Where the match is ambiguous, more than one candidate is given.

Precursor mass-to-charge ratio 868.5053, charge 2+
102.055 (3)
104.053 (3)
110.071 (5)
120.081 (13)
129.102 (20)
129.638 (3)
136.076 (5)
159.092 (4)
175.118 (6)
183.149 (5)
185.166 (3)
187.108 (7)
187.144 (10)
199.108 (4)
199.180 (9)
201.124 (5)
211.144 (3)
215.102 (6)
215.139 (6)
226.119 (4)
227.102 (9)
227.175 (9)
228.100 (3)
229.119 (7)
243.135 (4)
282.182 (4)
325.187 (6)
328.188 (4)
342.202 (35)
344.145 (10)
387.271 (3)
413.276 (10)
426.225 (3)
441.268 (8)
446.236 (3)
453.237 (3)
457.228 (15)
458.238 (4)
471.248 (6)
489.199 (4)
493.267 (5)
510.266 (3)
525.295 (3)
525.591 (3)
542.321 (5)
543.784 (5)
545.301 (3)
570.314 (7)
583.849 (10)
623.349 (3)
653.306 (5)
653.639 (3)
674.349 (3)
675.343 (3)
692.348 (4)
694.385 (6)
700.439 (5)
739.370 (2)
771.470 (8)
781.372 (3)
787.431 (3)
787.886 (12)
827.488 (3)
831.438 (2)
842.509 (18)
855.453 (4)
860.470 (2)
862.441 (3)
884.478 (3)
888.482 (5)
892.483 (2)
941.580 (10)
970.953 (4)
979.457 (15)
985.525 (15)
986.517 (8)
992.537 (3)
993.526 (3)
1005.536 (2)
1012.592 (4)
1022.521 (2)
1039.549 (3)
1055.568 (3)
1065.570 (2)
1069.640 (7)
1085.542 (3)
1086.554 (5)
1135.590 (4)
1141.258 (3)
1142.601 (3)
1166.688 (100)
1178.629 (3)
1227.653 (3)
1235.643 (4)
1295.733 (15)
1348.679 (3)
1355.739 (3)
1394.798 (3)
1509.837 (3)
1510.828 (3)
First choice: LLDVEPGAVAAALEVIR, near certain, 99%
Mods: none
Mass error: +4.6 ppm
Species: Akkermansia muciniphila
Measured neutral mass: 1734.996 Da
Order taken from the database: G7-A8, A12-E14, V15-I16
Peak labels:
immonium E 102.055
y1 175.118
a2 199.180
PGA internal 226.119
b2 227.175
PGAV internal 325.187
LDV internal 328.188
b3 342.202
DVE internal 344.145
y3 387.271
a4 413.276
b4 441.268
LDVE internal 457.228
a5 542.321
b5 570.314
y12++ 583.849
y6 700.439
y7 771.470
y8 842.509
y9 941.580
y11 1069.640
y12 1166.688
y13 1295.733
y14 1394.798
y15 1509.837
y15 isotope 1510.828
Apparently also in the isolation window: AKREAEELSAAQEVAAKISGLTVDLTLEVGQGGK, charge 4, m/z 867.97; its peaks: y5 446.236, y6 545.301, y7 674.349, y8 787.431, y9 888.482

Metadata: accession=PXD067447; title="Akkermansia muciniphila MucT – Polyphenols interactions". Sample origin: Akkermansia muciniphila ATCC BAA-835. Sample details: strain: MucT (ATCC BAA-835); material: cells; medium: basal medium; treatment: vehicle control; time: 12 h. Peptides were produced with trypsin as the protease. Fragmentation was carried out by HCD, with Orbitrap Exploris 480 as the instrument.